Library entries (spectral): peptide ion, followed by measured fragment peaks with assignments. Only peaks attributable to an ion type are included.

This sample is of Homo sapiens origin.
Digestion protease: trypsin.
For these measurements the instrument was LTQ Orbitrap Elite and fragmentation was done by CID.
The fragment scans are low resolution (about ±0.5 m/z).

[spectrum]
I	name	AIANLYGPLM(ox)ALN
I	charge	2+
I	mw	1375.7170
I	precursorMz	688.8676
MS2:
{466.4, 8} "b5-NH3"
{483.3, 16} "b5"
{628.5, 6} "b6-H2O"
{629.4, 32} "b6-NH3"
{646.2, 53} "b6"
{647.2, 8} "b6+i"
{731.4, 100} "y7"
{894.4, 48} "y8"
{913.5, 8} "b9"
{1007.6, 12} "y9"
{1060.5, 16} "b10"
{1114.6, 12} "b11-NH3"
{1121.5, 6} "y10"
{1131.6, 41} "b11"
{1244.7, 26} "b12"
Chance of being right: 99%